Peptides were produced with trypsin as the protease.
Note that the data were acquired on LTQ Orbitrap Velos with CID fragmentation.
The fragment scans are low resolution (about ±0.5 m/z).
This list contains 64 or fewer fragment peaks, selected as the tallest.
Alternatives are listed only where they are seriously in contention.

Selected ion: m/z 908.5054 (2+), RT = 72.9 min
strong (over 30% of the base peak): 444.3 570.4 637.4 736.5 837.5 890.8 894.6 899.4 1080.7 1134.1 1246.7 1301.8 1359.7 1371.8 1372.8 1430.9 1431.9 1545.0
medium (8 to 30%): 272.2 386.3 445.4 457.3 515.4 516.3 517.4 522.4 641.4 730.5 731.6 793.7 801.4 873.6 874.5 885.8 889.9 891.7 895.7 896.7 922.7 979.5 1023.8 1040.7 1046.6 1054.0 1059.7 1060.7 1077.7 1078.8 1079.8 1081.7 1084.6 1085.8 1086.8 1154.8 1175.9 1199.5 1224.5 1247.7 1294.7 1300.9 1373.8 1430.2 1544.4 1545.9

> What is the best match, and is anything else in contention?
{"(pyro)-QLVVVDVGEGPVALANPR": "99%"}

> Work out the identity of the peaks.
272.2 = y2; 386.3 = y3; 457.3 = y4; 570.4 = y5; 641.4 = y6; 837.5 = y8; 894.6 = y9; 1080.7 = y11; 1294.7 = y13; 522.4 = b5; 637.4 = b6; 736.5 = b7; 922.7 = b9; 979.5 = b10; 1246.7 = b13; 1359.7 = b14; 1430.9 = b15; 1545.0 = b16; 899.4 = prec-H2O²⁺; 895.7 = y9 M+1; 1081.7 = y11 M+1; 1247.7 = b13 M+1; 1431.9 = b15 M+1; 1545.9 = b16 M+1

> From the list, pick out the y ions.
y2, y3, y4, y5, y6, y8, y9, y11 and y13.

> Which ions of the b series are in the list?
b5, b6, b7, b9, b10, b13, b14, b15 and b16.